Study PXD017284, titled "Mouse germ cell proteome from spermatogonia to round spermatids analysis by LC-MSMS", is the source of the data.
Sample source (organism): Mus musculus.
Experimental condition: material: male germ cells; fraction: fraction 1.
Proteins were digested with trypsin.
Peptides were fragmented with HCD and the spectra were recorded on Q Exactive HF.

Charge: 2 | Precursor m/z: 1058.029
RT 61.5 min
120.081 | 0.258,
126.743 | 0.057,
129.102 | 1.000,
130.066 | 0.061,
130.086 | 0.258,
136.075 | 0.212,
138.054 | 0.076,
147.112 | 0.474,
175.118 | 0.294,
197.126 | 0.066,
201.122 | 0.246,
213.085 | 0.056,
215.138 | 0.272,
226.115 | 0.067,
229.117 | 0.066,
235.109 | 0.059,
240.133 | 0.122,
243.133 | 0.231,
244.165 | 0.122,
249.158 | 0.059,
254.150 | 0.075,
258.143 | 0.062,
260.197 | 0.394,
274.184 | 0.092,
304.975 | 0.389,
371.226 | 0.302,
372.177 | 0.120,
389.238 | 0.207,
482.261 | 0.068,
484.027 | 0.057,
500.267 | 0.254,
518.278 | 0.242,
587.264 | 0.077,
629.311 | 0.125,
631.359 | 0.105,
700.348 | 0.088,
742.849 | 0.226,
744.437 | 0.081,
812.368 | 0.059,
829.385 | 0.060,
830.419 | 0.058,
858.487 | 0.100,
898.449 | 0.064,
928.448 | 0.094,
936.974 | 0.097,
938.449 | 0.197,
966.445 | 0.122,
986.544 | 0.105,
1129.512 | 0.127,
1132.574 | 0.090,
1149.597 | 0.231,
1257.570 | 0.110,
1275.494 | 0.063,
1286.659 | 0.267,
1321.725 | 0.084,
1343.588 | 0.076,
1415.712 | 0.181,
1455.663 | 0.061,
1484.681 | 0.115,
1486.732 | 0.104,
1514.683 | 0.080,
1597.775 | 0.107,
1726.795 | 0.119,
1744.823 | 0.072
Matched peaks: 147.112 y1 +K, 260.197 y2 +L, 389.238 y3 +E, 518.278 y4 +E, 631.359 y5 +L, 744.437 y6 +L, 858.487 y7 +N, 986.544 y8 +Q, 1149.597 y9 +Y, 1286.659 y10 +H, 1415.712 y11 +E, 1486.732 y12 +A, 1744.823 y14 +EE, 936.974 y15(2+) +K, 243.133 b2 +IE, 371.226 b3 +K, 500.267 b4 +E, 629.311 b5 +E, 700.348 b6 +A, 829.385 b7 +E, 966.445 b8 +H, 1129.512 b9 +Y, 1257.570 b10 +Q, 1484.681 b12 +NL, 742.849 b12(2+), 1597.775 b13 +L, 1726.795 b14 +E, 928.448 b15(2+) +E, 129.102 y1-H2O, 130.086 y1-NH3, 1132.574 y9-NH3, 482.261 b4-H2O, 812.368 b7-NH3, 215.138 a2, 938.449 a8, 240.133 int EK-H2O, 258.143 int EK, 372.177 int LEE, 136.075 imm. Y
Proposed peptide: IEKEEAEHYQNLLEELK
Conf.: 99%
Intensity explained: 73% | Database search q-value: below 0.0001 | Protein: Structural maintenance of chromosomes protein 1B (Smc1b, Q920F6) | Location: 201-217 | Taxon: Mus musculus | Observed mass: 2114.043 Da